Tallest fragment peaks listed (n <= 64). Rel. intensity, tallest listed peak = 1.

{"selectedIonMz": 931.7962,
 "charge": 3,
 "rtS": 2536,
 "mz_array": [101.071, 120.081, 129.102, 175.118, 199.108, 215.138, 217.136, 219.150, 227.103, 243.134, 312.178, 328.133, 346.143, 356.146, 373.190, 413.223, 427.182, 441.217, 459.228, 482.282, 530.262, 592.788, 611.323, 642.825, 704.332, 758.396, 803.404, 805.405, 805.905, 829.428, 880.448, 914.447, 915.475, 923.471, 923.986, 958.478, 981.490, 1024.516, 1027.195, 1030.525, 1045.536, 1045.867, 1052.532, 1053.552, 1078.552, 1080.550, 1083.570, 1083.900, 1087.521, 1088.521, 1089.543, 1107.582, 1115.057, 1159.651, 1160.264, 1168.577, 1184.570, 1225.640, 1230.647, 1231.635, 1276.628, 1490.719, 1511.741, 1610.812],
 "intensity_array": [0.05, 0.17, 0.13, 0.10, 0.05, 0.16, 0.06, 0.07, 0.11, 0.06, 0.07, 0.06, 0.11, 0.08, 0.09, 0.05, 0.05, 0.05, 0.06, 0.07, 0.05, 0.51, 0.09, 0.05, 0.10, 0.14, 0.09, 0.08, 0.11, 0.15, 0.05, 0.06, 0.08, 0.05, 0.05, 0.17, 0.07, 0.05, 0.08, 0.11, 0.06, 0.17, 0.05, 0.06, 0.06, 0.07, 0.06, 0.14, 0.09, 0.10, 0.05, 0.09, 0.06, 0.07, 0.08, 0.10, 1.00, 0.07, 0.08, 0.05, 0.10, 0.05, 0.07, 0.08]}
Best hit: ELCLASLKGYFNGNVPEEAFEAVHR (firm)
Modified residues: none
Chemical formula: C125H189N33O38S
Calculated mass: 2792.3592 Da
Precursor mass error: +2.7 ppm
Share of listed intensity explained: 58%
Bonds covered: 15 of 24
Protein: phosphoglycolate phosphatase (Amuc_0179, B2ULX9)
Precursor neutral mass: 2792.367 Da
Identified fragments:
- 175.118: y1
- 312.178: y2
- 482.282: y4
- 611.323: y5
- 758.396: y6
- 829.428: y7
- 958.478: y8
- 1087.521: y9
- 1184.570: y10
- 592.788: y10++
- 243.134: b2
- 346.143: b3
- 459.228: b4
- 530.262: b5
- 1078.552: b10
- 1225.640: b11
- 805.405: b15++
- 328.133: b3-H2O
- 441.217: b4-H2O
- 215.138: a2
- 199.108: internal PE-CO
- 227.103: internal PE
- 356.146: internal PEE
- 427.182: internal PEEA
- 120.081: Imm-F
- 805.905: b15++ isotope
- 1088.521: y9 isotope

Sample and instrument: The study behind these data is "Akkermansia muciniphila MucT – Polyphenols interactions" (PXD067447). organism=Akkermansia muciniphila ATCC BAA-835. Sample conditions: strain: MucT (ATCC BAA-835); material: cells; medium: basal medium; treatment: vehicle control; time: 12 h. Proteins were proteolysed with trypsin. The peptide ions were fragmented by HCD; the mass spectrometer was Orbitrap Exploris 480.